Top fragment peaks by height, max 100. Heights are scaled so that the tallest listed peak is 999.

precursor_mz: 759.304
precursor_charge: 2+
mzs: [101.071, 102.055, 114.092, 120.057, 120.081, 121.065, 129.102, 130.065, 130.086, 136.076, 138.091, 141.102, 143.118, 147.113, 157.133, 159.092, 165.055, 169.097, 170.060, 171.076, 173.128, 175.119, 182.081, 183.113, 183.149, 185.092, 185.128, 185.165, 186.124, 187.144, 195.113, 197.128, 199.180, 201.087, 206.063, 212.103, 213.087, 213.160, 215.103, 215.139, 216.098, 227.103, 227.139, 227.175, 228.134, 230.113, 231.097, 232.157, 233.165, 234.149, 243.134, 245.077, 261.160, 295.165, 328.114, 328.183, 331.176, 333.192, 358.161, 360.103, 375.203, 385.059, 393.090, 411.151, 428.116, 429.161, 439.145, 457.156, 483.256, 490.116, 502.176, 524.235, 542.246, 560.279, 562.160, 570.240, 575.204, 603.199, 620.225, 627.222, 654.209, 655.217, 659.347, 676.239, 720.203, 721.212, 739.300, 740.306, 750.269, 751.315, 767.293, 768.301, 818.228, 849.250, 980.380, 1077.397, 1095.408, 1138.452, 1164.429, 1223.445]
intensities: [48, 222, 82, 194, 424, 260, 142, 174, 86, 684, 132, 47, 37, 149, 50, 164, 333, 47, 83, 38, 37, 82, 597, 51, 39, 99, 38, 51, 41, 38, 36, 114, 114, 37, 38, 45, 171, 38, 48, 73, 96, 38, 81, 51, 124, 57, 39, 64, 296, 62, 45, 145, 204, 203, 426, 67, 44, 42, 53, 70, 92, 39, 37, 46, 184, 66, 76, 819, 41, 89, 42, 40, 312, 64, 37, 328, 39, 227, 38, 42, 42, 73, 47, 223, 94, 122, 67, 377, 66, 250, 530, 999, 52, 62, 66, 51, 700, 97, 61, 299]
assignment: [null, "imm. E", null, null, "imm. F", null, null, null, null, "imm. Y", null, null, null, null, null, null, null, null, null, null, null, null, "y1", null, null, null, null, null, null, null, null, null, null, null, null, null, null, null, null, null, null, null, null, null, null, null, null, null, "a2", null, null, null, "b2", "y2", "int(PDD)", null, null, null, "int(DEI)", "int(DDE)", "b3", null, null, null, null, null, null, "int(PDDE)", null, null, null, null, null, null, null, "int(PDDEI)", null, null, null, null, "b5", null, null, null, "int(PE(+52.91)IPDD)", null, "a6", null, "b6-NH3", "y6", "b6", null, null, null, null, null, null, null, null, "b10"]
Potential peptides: {"FLNPEIPDDEIY, carrying an iron(III) ion in place of three protons (+52.911 Da) at an undetermined site": "high, 90%"}

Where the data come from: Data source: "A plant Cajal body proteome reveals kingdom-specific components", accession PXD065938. The analysed material came from Nicotiana benthamiana. Conditions of this sample: material: leaf; extract: streptavidin-enriched biotinylated proteins; treatment: biotin labelling; method: Q Exactive HF, top7; pooled peak list. The protein sample was treated with trypsin for digestion. Processing: isotope clusters collapsed and converted to charge 1; other peaks left as measured.